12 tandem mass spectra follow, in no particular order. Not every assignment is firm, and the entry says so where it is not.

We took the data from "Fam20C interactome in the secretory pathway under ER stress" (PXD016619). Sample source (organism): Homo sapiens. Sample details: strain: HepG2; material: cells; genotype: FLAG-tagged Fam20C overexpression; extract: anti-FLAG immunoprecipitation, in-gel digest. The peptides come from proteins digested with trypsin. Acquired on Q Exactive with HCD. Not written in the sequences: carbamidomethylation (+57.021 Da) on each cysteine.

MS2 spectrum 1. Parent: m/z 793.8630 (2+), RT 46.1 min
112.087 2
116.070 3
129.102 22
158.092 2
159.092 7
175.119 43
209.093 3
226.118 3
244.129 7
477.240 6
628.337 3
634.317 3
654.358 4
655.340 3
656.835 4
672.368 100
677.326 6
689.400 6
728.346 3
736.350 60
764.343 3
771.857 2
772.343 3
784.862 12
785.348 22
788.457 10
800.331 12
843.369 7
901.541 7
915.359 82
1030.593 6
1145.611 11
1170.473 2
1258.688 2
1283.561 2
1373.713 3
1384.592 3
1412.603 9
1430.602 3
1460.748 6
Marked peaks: no ion series assigned
Top hit: unassigned

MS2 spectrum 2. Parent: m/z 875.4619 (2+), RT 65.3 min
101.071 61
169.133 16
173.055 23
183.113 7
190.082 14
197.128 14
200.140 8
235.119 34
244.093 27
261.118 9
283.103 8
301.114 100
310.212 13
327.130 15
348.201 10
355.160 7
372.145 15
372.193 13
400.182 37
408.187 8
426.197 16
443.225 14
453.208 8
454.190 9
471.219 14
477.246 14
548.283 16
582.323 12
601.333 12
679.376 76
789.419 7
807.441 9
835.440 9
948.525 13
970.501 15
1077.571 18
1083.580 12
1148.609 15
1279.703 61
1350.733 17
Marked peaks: 301.114 = b3 | 679.376 = y6 | 1279.703 = y11 | 101.071 = imm. Q | 400.182 = b4 | 235.119 = internal PH | 244.093 = internal DQ | 173.055 = b2 | 1350.733 = y12 | 169.133 = internal PV-CO | 548.283 = internal PHLEA | 970.501 = y8 | 197.128 = internal PV | 443.225 = a5 | 471.219 = b5 | 477.246 = internal PHLE | 310.212 = internal PVL | 1083.580 = y9 | 582.323 = y5 | 601.333 = internal PVLYQ | 348.201 = internal PHL | 454.190 = b5-NH3 | 807.441 = y7 | 453.208 = b5-H2O | 283.103 = b3-H2O | 789.419 = y7-H2O
Top hit: GDQVAPVLYQPHLEAL
Confidence: secure

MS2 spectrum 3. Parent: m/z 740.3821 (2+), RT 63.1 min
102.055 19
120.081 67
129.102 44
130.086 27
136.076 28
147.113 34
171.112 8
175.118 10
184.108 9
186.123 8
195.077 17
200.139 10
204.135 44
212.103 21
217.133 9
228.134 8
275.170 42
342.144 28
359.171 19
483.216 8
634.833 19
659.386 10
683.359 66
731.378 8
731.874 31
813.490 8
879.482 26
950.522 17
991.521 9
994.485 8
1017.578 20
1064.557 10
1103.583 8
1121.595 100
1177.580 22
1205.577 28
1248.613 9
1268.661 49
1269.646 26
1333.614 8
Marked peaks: 1121.595 = y12 | 120.081 = imm. F | 683.359 = y14^2 | 1268.661 = y13 | 204.135 = y2 | 129.102 = y1-H2O | 275.170 = y3 | 147.113 = y1 | 731.874 = parent-NH3^2 | 342.144 = b3-NH3 | 1205.577 = b12 | 130.086 = y1-NH3 | 879.482 = y9 | 212.103 = b2 | 359.171 = b3 | 634.833 = y13^2 | 950.522 = y10 | 195.077 = b2-NH3 | 1064.557 = y11 | 184.108 = a2 | 731.378 = parent-H2O^2 | 171.112 = internal GL | 1103.583 = y12-H2O | 186.123 = y2-H2O | 483.216 = y5
Top hit: NPFGNAGLLLGEAGK with a sodium ion in place of a proton (+21.982 Da); the site is not settled
Confidence: probable

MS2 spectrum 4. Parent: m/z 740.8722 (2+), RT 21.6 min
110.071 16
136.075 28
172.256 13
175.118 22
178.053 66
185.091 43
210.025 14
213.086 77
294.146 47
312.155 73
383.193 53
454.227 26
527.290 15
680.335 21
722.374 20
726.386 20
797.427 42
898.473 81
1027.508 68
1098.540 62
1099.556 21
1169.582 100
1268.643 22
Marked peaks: 1169.582 = y12 | 898.473 = y9 | 213.086 = b2 | 312.155 = b3 | 1027.508 = y10 | 1098.540 = y11 | 383.193 = b4 | 294.146 = b3-H2O | 185.091 = a2 | 797.427 = y8 | 454.227 = b5 | 1268.643 = y13 | 175.118 = y1 | 726.386 = y7 | 527.290 = y5
Top hit: DPVAAETAAQGPTPR
Confidence: secure

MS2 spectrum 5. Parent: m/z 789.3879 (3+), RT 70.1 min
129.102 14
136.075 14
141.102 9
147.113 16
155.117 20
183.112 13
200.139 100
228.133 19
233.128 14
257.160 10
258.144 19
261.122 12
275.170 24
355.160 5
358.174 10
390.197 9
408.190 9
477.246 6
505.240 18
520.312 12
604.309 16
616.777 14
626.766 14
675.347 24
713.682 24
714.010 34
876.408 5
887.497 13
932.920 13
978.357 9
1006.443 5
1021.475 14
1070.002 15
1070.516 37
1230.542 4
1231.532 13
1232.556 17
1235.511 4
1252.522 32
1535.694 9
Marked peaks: 200.139 = a2 | 1252.522 = y10 | 275.170 = y2 | 675.347 = internal PPYFVA | 228.133 = b2 | 258.144 = y2-NH3 | 505.240 = internal PPYF | 604.309 = internal PPYFV | 147.113 = y1 | 1070.002 = y18^2 | 1021.475 = y17^2 | 626.766 = y10^2 | 136.075 = imm. Y | 129.102 = y1-H2O | 233.128 = internal PY-CO | 261.122 = internal PY | 257.160 = y2-H2O | 358.174 = internal PPY | 408.190 = internal PYF | 1535.694 = y13 | 390.197 = y3 | 1235.511 = y10-NH3
Top hit: NIPPYFVALVPQEEELDDQK with a sodium ion in place of a proton (+21.982 Da) (unlocalised)
Confidence: uncertain

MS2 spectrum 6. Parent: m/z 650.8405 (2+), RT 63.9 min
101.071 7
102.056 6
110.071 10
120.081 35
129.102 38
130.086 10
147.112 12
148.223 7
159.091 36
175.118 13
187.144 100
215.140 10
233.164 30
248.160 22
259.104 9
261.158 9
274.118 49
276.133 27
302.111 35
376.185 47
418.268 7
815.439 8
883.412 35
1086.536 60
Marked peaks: 187.144 = a2 | 1086.536 = y10 | 376.185 = internal DFI | 129.102 = y1-H2O | 120.081 = imm. F | 883.412 = b8 | 233.164 = internal FI-CO | 248.160 = y2 | 147.112 = y1 | 130.086 = y1-NH3 | 215.140 = b2 | 261.158 = internal FI | 815.439 = y7 | 418.268 = y4
Top hit: TLGVDFIDVATK + a sodium ion in place of a proton (+21.982 Da) (site open)
Confidence: uncertain

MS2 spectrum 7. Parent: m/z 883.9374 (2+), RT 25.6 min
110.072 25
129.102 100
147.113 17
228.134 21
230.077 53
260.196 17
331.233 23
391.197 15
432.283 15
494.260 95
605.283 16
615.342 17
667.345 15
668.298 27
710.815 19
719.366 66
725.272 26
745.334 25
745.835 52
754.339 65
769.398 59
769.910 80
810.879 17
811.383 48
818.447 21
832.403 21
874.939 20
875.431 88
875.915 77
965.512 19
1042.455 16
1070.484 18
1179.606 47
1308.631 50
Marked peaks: 129.102 = y1-H2O | 875.431 = parent-NH3^2 | 754.339 = b13^2 | 769.398 = y13^2 | 230.077 = b2 | 745.835 = b13-NH3^2 | 1308.631 = y11 | 1179.606 = y10 | 668.298 = b11^2 | 725.272 = b6 | 110.072 = imm. H | 745.334 = b13-H2O^2 | 331.233 = y3 | 874.939 = parent-H2O^2 | 1070.484 = b9 | 810.879 = b14^2 | 260.196 = y2 | 147.113 = y1 | 432.283 = y4
Top hit: NDTKEDVFVHQTAIK, carrying a sodium ion in place of a proton (+21.982 Da) at an undetermined site
Confidence: probable

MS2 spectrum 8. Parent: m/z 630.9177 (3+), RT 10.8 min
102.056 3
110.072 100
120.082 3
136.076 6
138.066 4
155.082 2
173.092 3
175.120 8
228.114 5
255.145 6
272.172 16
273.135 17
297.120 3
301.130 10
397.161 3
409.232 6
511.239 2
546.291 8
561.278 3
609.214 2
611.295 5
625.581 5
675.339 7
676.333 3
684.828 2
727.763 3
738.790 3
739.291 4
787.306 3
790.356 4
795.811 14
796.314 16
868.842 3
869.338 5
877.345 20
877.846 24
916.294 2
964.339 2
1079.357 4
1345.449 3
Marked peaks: 110.072 = imm. H | 877.846 = y14^2+i | 877.345 = y14^2 | 273.135 = a2 | 796.314 = y13^2+i | 272.172 = y2 | 795.811 = y13^2 | 301.130 = b2 | 175.120 = y1 | 546.291 = y4 | 675.339 = y5 | 409.232 = y3 | 136.076 = imm. Y | 255.145 = y2-NH3 | 869.338 = y14-NH3^2+i | 739.291 = y12^2+i | 790.356 = y6 | 1345.449 = b11 | 738.790 = y12^2 | 397.161 = b3-H2O | 868.842 = y14-NH3^2 | 102.056 = imm. E | 787.306 = y13-NH3^2
Top hit: HYNGEAYEDDEHHPR with a sodium ion in place of a proton (+21.982 Da); the site is not settled
Confidence: probable

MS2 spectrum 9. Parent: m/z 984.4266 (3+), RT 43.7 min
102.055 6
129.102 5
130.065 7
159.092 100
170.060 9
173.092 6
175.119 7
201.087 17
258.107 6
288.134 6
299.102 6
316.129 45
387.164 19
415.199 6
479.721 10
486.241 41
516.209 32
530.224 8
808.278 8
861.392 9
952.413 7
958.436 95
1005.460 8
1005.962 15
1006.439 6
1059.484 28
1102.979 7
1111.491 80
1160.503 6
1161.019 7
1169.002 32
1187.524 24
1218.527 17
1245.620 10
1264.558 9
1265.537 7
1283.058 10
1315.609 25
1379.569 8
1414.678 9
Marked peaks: 159.092 = imm. W | 958.436 = y8 | 1111.491 = y18^2 | 316.129 = internal EW | 486.241 = y4 | 516.209 = b4 | 1169.002 = y19^2 | 1059.484 = y9 | 1187.524 = y10 | 387.164 = b3 | 1218.527 = y20^2 | 201.087 = b2 | 1005.962 = y16^2+i | 479.721 = y8^2 | 1283.058 = y21^2 | 861.392 = y7 | 808.278 = internal PDYCE(me)E | 530.224 = internal WEVD | 1005.460 = y16^2 | 1102.979 = y18-NH3^2 | 175.119 = y1 | 1160.503 = y19-NH3^2 | 288.134 = internal EW-CO | 415.199 = internal WEV | 102.055 = imm. E | 173.092 = a2
Top hit: AEWEVDPDYCE(me)EVKQTPPYDSSHR
Confidence: outside chance
Other possibilities: AEWEVDPDYCEE(me)VKQTPPYDSSHR - outside chance; AEWEVDPDYCEEVK(me)QTPPYDSSHR - outside chance

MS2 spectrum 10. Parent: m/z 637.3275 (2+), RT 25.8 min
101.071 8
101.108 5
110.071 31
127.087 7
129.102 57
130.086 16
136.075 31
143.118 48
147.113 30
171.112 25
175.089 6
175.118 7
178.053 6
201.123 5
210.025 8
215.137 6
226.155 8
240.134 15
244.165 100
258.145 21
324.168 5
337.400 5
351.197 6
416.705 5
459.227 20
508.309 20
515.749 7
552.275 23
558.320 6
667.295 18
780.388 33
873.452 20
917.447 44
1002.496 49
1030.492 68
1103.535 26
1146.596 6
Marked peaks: 244.165 = y2 | 1030.492 = b10 | 129.102 = y1-H2O | 1002.496 = a10 | 143.118 = a2 | 917.447 = y8 | 780.388 = y7 | 110.071 = imm. H | 147.113 = y1 | 1103.535 = y10 | 171.112 = b2 | 552.275 = y10^2 | 258.145 = b3 | 459.227 = y8^2 | 667.295 = y6 | 130.086 = y1-NH3 | 240.134 = b3-H2O | 226.155 = y2-H2O | 515.749 = b10^2 | 101.108 = imm. K | 201.123 = internal IS | 324.168 = internal SVH
Top hit: GISVHISNAEPK with a sodium ion in place of a proton (+21.982 Da) (unlocalised)
Confidence: probable

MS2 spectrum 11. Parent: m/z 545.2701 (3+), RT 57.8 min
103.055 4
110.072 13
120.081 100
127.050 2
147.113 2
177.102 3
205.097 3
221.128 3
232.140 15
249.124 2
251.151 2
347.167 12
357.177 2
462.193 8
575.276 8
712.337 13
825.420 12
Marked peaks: 120.081 = imm. F | 232.140 = y2 | 712.337 = y6 | 110.072 = imm. H | 347.167 = y3 | 825.420 = y7 | 462.193 = y4 | 575.276 = y5 | 221.128 = internal TF-CO | 205.097 = b2 | 177.102 = a2 | 251.151 = internal IH | 249.124 = internal TF
Top hit: FGNETFIIHLDN(deam)GR
Confidence: secure

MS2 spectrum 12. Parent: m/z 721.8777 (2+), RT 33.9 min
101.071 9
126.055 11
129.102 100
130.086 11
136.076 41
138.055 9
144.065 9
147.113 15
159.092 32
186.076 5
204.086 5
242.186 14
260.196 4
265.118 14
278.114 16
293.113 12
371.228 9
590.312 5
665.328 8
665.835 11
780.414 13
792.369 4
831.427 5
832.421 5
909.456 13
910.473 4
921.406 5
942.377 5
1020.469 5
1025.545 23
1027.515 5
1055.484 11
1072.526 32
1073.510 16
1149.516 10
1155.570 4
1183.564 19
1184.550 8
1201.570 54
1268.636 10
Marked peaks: 129.102 = y1-H2O | 1201.570 = y10 | 136.076 = imm. Y | 1072.526 = y9 | 1183.564 = b10 | 147.113 = y1 | 242.186 = b2 | 265.118 = internal EY-CO | 909.456 = y8 | 780.414 = y7 | 293.113 = internal EY | 665.835 = y11^2+i | 130.086 = y1-NH3 | 371.228 = b3 | 101.071 = imm. Q | 1184.550 = y10-NH3 | 665.328 = y11^2 | 260.196 = y2 | 1155.570 = a10
Top hit: LKEYEAAVEQLK, carrying a sodium ion in place of a proton (+21.982 Da) at an undetermined site
Confidence: probable